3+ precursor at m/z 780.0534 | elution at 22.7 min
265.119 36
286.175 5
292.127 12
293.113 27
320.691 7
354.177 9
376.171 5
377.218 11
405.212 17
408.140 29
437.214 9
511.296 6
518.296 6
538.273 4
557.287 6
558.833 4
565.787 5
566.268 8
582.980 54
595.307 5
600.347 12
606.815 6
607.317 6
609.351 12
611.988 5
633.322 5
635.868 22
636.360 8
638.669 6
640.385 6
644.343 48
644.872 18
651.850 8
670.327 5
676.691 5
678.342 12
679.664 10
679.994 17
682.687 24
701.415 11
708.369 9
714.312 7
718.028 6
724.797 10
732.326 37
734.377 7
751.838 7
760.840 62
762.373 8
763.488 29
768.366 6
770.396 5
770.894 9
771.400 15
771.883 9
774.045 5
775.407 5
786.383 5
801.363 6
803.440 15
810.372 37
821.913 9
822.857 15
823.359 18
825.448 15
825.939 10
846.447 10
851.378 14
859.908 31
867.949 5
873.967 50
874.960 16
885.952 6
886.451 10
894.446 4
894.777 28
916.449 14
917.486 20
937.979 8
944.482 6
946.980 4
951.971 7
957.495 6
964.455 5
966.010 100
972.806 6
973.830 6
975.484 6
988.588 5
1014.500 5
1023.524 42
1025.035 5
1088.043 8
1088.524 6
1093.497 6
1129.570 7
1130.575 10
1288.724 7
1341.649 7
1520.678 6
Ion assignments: y6 640.385 | y6++ 320.691 | y7 +Y 803.440 | y10++ +RDD 595.307 | y11++ +I 651.850 | y14++ +PHL 825.448 | y15++ +P 873.967 | y16++ +S 917.486 | y17++ +P 966.010 | y17+++ 644.343 | y18++ +D 1023.524 | y18+++ 682.687 | y19++ +E 1088.043 | b2 +YE 293.113 | b3 +D 408.140 | b13++ 768.366 | y17-NH3++ 957.495 | a2 265.119 | prec-H2O+++ 774.045
Possible sequences: {"YEDPSPPHLIRDDYPPALSR": "99%"}
Modifications: none; Monoisotopic mass: 2337.1390 Da; Error: -0.3 ppm; Protein match: non-specific serine/threonine protein kinase (MXAN_2596, Q1D958); Location: 259-278; Neutral mass: 2337.138 Da; Order not shown by the fragments: P7-L9, R11-D13, P15-R20

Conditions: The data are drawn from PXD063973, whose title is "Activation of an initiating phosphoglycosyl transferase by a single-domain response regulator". Organism(s): Myxococcus xanthus DK 1622. Digestion of the proteins employed trypsin. The peptide ions were fragmented by HCD; the mass spectrometer was Orbitrap Exploris 480.